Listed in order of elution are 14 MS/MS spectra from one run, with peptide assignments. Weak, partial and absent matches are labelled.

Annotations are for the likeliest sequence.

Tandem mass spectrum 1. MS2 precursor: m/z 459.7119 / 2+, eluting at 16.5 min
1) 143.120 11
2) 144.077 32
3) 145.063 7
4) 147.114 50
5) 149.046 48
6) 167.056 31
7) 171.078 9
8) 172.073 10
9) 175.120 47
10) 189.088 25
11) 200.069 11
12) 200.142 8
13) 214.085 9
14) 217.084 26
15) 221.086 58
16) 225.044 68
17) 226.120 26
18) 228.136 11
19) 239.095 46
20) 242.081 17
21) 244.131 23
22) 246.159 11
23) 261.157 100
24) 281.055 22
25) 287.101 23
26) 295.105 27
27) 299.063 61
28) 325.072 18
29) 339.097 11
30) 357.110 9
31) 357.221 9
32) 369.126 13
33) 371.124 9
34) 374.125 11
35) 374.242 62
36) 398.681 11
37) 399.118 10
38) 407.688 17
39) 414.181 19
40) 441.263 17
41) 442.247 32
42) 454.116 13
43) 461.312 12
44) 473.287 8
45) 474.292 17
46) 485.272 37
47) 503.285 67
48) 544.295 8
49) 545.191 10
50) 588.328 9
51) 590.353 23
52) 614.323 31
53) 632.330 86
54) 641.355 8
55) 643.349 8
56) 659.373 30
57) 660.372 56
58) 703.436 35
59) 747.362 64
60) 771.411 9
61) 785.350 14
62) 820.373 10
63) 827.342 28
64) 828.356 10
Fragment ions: 147.11: y1 +K; 261.16: y2 +N; 374.24: y3 +L; 503.29: y4 +E; 632.33: y5 +E; 747.36: y6 +D; 172.07: b1 +[Carbamidomethyl]-N; 287.10: b2 +D; 545.19: b4 +EE; 244.13: y2-NH3; 357.22: y3-NH3; 485.27: y4-H2O; 614.32: y5-H2O; 399.12: b3-NH3; 144.08: a1; 374.13: int(DEE)
Proposed peptide: [Carbamidomethyl]-NDEELNK
Confidence: 85%
Also possible: none
Calculated mass: 917.4090 Da

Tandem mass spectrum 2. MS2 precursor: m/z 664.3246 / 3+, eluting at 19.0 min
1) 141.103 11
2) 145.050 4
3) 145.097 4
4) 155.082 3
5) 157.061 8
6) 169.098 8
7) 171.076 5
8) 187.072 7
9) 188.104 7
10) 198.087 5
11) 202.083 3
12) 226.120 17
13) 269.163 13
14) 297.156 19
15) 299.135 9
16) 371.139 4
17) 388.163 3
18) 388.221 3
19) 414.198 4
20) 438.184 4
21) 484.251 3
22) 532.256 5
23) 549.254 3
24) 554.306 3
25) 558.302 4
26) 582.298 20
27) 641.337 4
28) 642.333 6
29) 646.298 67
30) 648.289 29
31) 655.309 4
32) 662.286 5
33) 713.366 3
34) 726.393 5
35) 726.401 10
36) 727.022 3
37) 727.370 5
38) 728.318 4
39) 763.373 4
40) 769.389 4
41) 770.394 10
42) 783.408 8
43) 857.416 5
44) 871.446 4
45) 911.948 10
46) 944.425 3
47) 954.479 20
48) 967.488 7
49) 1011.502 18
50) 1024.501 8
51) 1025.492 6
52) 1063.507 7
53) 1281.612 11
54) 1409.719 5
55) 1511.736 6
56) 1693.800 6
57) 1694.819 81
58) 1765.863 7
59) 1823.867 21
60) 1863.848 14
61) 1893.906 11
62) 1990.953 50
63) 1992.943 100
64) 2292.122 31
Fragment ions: 558.30: y6; 726.39: y8 +PA; 783.41: y9 +G; 967.49: y11 +PS; 484.25: y11++; 1024.50: y12 +G; 713.37: y16++; 1694.82: y19 +PGD; 1765.86: y20 +A; 911.95: y21++ +G; 1893.91: y22 +A; 169.10: b2 +PA; 226.12: b3 +G; 297.16: b4 +A; 141.10: a2; 269.16: a4; 1990.95: precursor; 299.14: int(GPSG)
Proposed peptide: PAGAPGDKGESGPSGPAGPTGAR
Confidence: 90%
Also possible: none
Calculated mass: 1989.9504 Da

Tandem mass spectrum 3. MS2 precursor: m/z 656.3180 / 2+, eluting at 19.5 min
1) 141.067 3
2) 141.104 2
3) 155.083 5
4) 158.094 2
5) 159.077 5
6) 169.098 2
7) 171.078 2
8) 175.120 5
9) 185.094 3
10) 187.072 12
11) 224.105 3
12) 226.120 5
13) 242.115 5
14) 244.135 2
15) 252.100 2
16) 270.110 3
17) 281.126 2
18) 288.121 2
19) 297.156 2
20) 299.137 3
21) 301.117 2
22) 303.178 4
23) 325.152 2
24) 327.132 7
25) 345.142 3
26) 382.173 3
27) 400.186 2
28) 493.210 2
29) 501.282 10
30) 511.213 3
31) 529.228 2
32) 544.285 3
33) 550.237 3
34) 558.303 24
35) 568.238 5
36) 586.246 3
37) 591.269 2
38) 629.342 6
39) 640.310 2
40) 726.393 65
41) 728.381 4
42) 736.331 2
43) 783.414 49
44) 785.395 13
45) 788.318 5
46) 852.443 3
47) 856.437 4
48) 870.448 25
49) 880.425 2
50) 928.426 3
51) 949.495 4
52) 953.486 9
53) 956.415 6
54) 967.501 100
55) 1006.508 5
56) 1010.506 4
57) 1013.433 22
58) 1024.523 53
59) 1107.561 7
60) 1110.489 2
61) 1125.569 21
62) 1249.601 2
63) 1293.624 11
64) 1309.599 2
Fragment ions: none made
Proposed peptide: no peptide assigned

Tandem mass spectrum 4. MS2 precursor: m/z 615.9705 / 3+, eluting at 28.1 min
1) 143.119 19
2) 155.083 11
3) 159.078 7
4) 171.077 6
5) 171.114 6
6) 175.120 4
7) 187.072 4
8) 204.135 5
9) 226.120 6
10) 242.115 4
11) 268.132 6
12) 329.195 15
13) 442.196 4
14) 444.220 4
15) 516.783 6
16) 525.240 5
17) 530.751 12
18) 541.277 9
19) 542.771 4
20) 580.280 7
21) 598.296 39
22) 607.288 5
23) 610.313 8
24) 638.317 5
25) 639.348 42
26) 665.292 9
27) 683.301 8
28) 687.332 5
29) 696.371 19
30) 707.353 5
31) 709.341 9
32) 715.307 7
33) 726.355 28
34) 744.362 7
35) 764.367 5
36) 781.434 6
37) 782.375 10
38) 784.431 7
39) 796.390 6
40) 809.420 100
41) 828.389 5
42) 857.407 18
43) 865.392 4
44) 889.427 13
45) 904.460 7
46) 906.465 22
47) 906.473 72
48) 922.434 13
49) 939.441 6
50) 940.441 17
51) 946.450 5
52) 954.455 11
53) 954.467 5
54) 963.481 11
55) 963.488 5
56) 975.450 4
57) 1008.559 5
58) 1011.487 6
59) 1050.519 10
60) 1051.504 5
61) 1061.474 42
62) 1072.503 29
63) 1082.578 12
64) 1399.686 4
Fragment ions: 204.14: y2 +GK; 639.35: y7; 696.37: y8 +G; 809.42: y9 +P[Oxidation]; 906.47: y10 +P; 963.49: y11 +G; 1050.52: y12 +S; 159.08: b2 +TG; 442.20: b5 +P[Oxidation]P[Oxidation]G; 683.30: b8 +PSG; 796.39: b9 +I; 940.44: b11 +SG; 665.29: b8-H2O; 922.43: b11-H2O; 226.12: int(GPA); 242.12: int(GPS); 268.13: int(P[Oxidation]GP)
Proposed peptide: TGP[Oxidation]P[Oxidation]GPSGISGPP[Oxidation]GPP[Oxidation]GPAGK
Confidence: 60%
Also possible: TGPP[Oxidation]GP[Oxidation]SGISGPP[Oxidation]GPP[Oxidation]GPAGK - 5%
The doubt is over which residue is modified.

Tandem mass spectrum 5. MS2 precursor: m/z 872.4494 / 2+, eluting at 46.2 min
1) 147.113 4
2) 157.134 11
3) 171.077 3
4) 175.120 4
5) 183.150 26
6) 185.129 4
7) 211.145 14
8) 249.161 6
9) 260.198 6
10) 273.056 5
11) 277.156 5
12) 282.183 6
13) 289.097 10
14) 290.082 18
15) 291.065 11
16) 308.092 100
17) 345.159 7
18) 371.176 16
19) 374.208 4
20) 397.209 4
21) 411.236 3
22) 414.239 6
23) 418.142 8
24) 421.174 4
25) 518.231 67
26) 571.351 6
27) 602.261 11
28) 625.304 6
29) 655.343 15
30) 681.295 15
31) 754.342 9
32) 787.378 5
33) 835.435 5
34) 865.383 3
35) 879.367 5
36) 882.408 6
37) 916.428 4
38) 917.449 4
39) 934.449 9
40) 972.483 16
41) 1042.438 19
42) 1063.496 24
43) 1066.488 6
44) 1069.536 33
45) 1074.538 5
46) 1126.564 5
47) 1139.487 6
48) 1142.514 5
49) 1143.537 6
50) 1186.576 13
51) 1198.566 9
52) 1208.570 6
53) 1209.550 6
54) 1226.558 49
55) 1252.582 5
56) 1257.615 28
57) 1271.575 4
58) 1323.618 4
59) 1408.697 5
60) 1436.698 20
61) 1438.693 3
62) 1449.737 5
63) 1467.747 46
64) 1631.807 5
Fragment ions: 147.11: y1 +K; 260.20: y2 +I; 571.35: y5 +PVD; 1186.58: y11; 1257.62: y12 +A; 1467.75: y14 +PI; 277.16: b2 +LY; 374.21: b3 +P; 1449.74: y14-H2O; 655.34: b6-H2O; 249.16: a2
Proposed peptide: LYPIAN[Deamidated]GNNQSPVDIK
Confidence: 65%
Also possible: LYPIANGN[Deamidated]NQSPVDIK - 5%; LYPIANGNN[Deamidated]QSPVDIK - 5%
The doubt is over which residue is modified.

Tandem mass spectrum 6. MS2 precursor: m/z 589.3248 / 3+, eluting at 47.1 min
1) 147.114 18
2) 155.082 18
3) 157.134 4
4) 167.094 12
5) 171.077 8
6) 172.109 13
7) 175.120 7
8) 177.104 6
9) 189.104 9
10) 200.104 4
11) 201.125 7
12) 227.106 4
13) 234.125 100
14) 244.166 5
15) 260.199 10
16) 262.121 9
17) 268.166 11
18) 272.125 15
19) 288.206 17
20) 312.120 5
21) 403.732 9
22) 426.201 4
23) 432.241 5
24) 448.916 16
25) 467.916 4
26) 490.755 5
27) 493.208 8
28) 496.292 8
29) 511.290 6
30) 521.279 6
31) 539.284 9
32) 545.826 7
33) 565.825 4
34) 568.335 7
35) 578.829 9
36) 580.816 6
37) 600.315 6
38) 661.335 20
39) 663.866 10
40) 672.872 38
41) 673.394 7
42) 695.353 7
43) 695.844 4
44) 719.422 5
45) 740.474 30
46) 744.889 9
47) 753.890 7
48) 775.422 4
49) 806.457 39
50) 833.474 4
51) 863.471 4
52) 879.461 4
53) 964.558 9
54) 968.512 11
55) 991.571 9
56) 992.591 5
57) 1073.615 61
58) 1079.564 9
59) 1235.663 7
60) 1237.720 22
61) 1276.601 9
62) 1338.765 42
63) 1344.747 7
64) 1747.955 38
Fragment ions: 147.11: y1 +K; 260.20: y2 +I; 740.47: y7; 991.57: y9 +GH[Carbamidomethyl]; 496.29: y9++; 545.83: y10++ +V; 1237.72: y11 +F; 1338.77: y12 +T; 719.42: y13++ +V; 200.10: b2 +QA; 753.89: b14++; 1073.62: y10-NH3; 775.42: y14-NH3++; 312.12: b3-NH3; 695.35: b13-H2O++; 695.84: b13-NH3++; 744.89: b14-H2O++; 172.11: a2
Proposed peptide: QAEVTFVGH[Carbamidomethyl]PGNLVIK
Confidence: 75%
Also possible: none

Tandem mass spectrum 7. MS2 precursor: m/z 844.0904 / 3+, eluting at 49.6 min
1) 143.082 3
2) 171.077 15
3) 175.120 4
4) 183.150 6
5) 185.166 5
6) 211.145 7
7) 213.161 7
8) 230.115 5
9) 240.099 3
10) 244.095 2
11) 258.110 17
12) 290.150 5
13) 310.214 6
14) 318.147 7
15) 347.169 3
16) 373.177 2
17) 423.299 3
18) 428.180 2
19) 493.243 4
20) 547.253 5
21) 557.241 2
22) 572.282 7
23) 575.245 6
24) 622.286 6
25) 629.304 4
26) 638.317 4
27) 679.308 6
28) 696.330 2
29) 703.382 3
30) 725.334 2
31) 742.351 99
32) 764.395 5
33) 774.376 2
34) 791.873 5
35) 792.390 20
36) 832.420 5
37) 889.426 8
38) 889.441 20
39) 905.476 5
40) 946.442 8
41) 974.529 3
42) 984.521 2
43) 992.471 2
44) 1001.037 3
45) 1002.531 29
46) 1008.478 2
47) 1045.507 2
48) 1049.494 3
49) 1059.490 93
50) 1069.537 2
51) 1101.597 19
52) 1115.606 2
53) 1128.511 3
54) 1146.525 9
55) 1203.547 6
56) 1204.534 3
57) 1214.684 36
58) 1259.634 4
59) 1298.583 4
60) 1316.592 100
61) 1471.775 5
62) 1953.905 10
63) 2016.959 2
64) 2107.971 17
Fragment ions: 175.12: y1 +R; 290.15: y2 +D; 347.17: y3 +G; 572.28: y5 +PQ; 629.30: y6 +G; 742.35: y7 +P[Oxidation]; 889.43: y8 +F; 946.44: y9 +G; 1059.49: y10 +P[Oxidation]; 1146.53: y11 +S; 1203.55: y12 +G; 1316.59: y13 +P[Oxidation]; 1953.91: y20; 2107.97: y22 +PG; 213.16: b2 +IV; 310.21: b3 +P; 423.30: b4 +L; 1101.60: b12; 1214.68: b13 +L; 1471.78: b16 +P[Oxidation]GS; 1128.51: y11-H2O; 1298.58: y13-H2O; 185.17: a2; 143.08: int(P[Oxidation]G-CO); 171.08: int(P[Oxidation]G); 183.15: int(PL-CO); 211.15: int(PL); 240.10: int(GAE-H2O); 258.11: int(GAE); 318.15: int(P[Oxidation]GF); 428.18: int(P[Oxidation]GAEG); 493.24: int(PGPP[Oxidation]GA); 575.25: int(P[Oxidation]GSP[Oxidation]GF)
Proposed peptide: IVPLPGPP[Oxidation]GAEGLP[Oxidation]GSP[Oxidation]GFP[Oxidation]GPQGDR
Confidence: 50%
Also possible: IVPLP[Oxidation]GPPGAEGLP[Oxidation]GSP[Oxidation]GFP[Oxidation]GPQGDR - 15%
The doubt is over which residue is modified.

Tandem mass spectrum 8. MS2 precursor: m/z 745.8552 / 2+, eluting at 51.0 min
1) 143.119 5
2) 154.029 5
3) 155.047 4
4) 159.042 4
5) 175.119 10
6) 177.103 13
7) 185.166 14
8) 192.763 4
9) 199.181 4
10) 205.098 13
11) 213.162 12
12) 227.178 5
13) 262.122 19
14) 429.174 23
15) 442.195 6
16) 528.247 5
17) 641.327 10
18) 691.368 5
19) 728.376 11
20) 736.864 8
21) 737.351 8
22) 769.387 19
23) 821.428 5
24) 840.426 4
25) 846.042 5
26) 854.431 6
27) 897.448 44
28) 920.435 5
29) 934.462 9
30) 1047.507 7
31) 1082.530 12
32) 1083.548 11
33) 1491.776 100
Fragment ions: 429.17: y3 +H[Carbamidomethyl]SE; 528.25: y4 +V; 641.33: y5 +L; 769.39: y7 +GA; 840.43: y8 +A; 897.45: y9 +G; 1082.53: y11 +GQ; 205.10: b2 +GF; 262.12: b3 +G; 177.10: a2; 737.35: precursor-NH3++; 185.17: int(LV-CO); 213.16: int(LV)
Proposed peptide: GFGFGQGAGALVH[Carbamidomethyl]SE
Confidence: 65%
Also possible: GFGFGQGAGALVHSE[Carbamidomethyl] - 5%
The doubt is over which residue is modified.

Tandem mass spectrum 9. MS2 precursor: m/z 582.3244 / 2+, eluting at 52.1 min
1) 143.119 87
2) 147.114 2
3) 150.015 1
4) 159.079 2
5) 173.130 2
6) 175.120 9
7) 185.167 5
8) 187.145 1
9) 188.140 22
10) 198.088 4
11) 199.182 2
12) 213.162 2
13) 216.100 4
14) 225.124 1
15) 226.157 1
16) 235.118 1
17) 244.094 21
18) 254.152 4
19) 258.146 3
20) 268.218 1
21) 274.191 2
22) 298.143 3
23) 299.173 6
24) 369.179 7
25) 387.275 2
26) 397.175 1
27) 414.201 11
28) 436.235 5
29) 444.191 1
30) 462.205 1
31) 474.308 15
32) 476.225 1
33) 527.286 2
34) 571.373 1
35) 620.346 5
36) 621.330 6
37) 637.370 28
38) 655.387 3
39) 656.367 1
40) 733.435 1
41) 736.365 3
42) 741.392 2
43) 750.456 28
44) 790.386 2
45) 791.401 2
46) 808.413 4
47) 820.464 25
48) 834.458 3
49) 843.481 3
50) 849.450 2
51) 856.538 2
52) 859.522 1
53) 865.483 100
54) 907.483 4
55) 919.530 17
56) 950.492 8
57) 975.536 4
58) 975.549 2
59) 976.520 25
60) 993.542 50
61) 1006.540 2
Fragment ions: 175.12: y1 +R; 274.19: y2 +V; 387.28: y3 +I; 474.31: y4 +S; 637.37: y5 +Y; 750.46: y6 +L; 865.48: y7 +D; 993.54: y8 +Q; 299.17: b2 +[Carbamidomethyl]-LQ; 414.20: b3 +D; 527.29: b4 +L; 620.35: y5-NH3; 733.44: y6-NH3; 975.54: y8-H2O; 976.52: y8-NH3; 397.18: b3-NH3; 143.12: a1; 185.17: int(IV-CO); 213.16: int(IV); 216.10: int(QD-CO); 244.09: int(QD)
Proposed peptide: [Carbamidomethyl]-LQDLYSIVR
Confidence: 85%
Also possible: none
Calculated mass: 1162.6346 Da

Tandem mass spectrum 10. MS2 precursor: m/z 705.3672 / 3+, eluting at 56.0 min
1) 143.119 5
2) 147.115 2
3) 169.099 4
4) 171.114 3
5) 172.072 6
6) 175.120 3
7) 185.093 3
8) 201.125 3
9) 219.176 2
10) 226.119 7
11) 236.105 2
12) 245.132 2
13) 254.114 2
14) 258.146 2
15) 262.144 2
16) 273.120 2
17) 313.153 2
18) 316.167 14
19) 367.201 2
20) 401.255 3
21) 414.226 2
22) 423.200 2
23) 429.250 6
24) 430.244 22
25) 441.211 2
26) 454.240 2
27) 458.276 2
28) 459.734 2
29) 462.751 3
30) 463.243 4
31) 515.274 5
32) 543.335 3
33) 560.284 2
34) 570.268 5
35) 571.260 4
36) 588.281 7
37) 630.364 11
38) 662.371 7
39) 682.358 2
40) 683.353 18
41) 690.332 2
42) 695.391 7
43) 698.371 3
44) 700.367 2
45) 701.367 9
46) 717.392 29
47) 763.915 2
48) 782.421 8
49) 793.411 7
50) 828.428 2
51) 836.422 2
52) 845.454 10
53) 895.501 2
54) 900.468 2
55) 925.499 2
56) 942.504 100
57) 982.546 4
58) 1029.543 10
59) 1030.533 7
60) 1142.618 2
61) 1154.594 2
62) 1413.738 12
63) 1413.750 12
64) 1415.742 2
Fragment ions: 175.12: y1 +R; 430.24: y4 +PAS; 630.36: y6 +SL; 717.39: y7 +S; 845.45: y8 +Q; 942.50: y9 +P; 1029.54: y10 +S; 515.27: y10++; 1142.62: y11 +L; 1413.74: y14 +PSS; 763.92: y15++ +L; 172.07: b2 +[Carbamidomethyl]-GG; 273.12: b3 +T; 441.21: b5 +PA; 588.28: b6 +F; 701.37: b7 +L; 316.17: y3-NH3; 700.37: y7-NH3; 828.43: y8-NH3; 414.23: y8-H2O++; 462.75: y9-H2O++; 463.24: y9-NH3++; 698.37: y14-H2O++; 423.20: b5-H2O; 570.27: b6-H2O; 683.35: b7-H2O; 1154.59: b12-H2O; 560.28: a6; 169.10: int(PA); 185.09: int(PS); 201.13: int(SL); 226.12: int(PQ); 313.15: int(SPQ); 429.25: int(PAFL)
Proposed peptide: [Carbamidomethyl]-GGTPAFLPSSLSPQSSLPASR
Confidence: 45%
Also possible: none

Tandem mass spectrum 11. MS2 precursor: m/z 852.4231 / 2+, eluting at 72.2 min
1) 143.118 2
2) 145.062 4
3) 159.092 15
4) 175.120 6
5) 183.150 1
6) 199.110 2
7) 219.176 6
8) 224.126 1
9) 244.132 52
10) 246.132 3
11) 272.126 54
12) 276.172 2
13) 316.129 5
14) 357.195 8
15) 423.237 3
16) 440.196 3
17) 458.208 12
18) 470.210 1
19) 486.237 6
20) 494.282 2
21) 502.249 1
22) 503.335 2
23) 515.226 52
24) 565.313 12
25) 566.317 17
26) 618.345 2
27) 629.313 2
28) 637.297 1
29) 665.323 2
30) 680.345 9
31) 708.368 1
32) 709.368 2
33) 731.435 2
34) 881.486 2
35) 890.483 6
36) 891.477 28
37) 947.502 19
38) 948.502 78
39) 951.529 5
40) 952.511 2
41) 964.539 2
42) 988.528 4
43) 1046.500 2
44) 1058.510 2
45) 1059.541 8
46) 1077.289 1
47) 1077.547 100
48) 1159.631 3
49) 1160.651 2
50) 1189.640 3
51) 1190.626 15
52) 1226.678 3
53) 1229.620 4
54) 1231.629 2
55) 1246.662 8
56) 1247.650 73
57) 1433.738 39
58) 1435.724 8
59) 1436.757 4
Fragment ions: 175.12: y1 +R; 276.17: y2 +T; 423.24: y3 +F; 494.28: y4 +A; 565.31: y5 +A; 680.35: y6 +D; 890.48: y8 +PI; 947.50: y9 +G; 1189.64: y11 +IE; 1246.66: y12 +G; 272.13: b2 +[Carbamidomethyl]-DV; 458.21: b3 +W; 515.23: b4 +G; 1059.54: y10-NH3; 1229.62: y12-NH3; 708.37: y13-NH3++; 440.20: b3-H2O; 145.06: a1; 244.13: a2; 357.20: int(WGI); 486.24: int(WGIE); 159.09: immonium W
Proposed peptide: [Carbamidomethyl]-DVWGIEGPIDAAFTR
Confidence: 70%
Also possible: none

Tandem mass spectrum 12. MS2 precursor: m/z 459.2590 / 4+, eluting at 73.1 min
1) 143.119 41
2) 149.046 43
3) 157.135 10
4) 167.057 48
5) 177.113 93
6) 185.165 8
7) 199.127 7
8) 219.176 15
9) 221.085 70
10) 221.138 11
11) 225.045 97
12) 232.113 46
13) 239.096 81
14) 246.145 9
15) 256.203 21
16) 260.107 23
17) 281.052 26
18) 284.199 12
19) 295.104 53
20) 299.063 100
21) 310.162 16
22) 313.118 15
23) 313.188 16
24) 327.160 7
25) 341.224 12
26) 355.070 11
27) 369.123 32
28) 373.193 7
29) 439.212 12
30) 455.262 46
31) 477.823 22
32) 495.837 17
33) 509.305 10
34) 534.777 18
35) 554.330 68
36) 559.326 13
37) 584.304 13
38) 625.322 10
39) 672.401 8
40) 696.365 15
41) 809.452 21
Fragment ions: 625.32: y5; 696.37: y6 +A; 809.45: y7 +L; 534.78: y9++ +C[Carbamidomethyl]V; 584.30: y10++ +V; 284.20: b2 +[Carbamidomethyl]-LL; 341.22: b3 +G; 455.26: b4 +N; 554.33: b5 +V; 143.12: a1; 256.20: a2; 373.19: int(LVC[Carbamidomethyl])
Proposed peptide: [Carbamidomethyl]-LLGNVLVC[Carbamidomethyl]VLAHHFGK
Confidence: 70%
Also possible: none

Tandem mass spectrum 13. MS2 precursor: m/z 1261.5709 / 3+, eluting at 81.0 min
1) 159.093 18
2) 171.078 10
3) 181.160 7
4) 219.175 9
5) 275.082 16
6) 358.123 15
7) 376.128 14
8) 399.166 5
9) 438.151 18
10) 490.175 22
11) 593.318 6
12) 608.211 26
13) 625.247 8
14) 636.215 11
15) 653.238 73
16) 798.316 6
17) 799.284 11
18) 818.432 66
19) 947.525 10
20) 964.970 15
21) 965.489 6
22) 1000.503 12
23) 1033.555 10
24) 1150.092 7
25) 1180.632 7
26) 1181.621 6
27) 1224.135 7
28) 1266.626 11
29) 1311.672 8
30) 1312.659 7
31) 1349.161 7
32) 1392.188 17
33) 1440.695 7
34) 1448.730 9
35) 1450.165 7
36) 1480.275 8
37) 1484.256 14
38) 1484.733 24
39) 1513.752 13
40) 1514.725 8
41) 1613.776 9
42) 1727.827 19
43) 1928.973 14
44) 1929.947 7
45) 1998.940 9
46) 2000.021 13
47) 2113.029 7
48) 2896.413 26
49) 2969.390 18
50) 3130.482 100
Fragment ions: 818.43: y7; 1033.56: y9 +SK; 1180.63: y10 +F; 1311.67: y11 +M; 1513.75: y13 +SD; 1727.83: y15 +DV; 1266.63: y22++; 2896.41: y25 +NSY; 3130.48: y27 +YA; 376.13: b3 +[Carbamidomethyl]-GTC[Carbamidomethyl]; 490.18: b4 +N; 653.24: b5 +Y; 358.12: b3-H2O; 636.22: b5-NH3; 799.28: b6-NH3; 625.25: a5; 275.08: int(C[Carbamidomethyl]N); 159.09: immonium W
Proposed peptide: [Carbamidomethyl]-GTC[Carbamidomethyl]NYYANSYSFWLATVDVSDMFSKP[Oxidation]QSETLK
Confidence: 40%
Also possible: none

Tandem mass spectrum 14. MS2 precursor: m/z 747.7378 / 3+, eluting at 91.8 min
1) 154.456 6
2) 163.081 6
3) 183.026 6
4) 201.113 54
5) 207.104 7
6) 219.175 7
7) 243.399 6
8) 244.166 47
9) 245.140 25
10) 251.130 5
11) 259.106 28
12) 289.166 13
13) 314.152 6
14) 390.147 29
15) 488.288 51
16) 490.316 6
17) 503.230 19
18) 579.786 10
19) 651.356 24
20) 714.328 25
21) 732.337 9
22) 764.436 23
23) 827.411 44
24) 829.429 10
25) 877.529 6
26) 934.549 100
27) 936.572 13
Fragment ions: 244.17: y2 +PK; 488.29: y4 +PF; 651.36: y5 +Y; 764.44: y6 +L; 877.53: y7 +L; 934.55: y8 +G; 259.11: b2 +[Carbamidomethyl]-SN; 390.15: b3 +M; 503.23: b4 +I; 732.34: b6 +QT; 714.33: b6-H2O; 827.41: b7-H2O
Proposed peptide: [Carbamidomethyl]-SNMIQTIFTTIGLLYPFPK
Confidence: 70%
Also possible: none

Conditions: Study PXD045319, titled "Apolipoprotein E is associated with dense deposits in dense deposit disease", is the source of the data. Organism of origin: Homo sapiens. Sample conditions: material: laser-microdissected glomeruli (FFPE kidney biopsy); clinical group: dense deposit disease. Proteins were proteolysed with trypsin.